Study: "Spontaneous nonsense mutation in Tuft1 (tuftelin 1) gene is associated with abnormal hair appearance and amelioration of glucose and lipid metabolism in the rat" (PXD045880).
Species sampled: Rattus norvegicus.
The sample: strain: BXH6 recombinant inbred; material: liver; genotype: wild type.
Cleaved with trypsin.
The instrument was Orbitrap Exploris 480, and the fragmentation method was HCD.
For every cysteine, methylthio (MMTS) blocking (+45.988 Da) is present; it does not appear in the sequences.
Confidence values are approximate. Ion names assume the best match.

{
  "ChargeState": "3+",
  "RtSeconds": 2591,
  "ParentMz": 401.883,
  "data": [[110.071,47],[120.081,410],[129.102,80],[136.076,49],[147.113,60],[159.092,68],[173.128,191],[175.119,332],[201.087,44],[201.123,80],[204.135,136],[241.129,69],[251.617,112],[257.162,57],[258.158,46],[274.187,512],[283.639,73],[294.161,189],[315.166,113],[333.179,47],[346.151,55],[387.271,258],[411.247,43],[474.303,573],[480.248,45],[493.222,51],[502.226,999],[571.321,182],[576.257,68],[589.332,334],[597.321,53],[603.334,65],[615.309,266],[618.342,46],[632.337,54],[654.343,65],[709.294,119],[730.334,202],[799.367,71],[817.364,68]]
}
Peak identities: 173.128 (internal SL-CO) | 175.119 (y1) | 201.123 (internal SL) | 241.129 (b2-NH3) | 251.617 (b4++) | 257.162 (y2-NH3) | 258.158 (b2) | 274.187 (y2) | 387.271 (y3) | 474.303 (y4) | 502.226 (b4) | 571.321 (y5-H2O) | 589.332 (y5) | 615.309 (b5) | 730.334 (b6) | 817.364 (b7)
Putative peptide: TREDLDSLVR (99%)
Theoretical neutral mass: 1202.6255 Da
Share of listed intensity explained: 68%
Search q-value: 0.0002
Precursor neutral mass: 1202.627 Da
Order taken from the database: T1-R2, E3-D4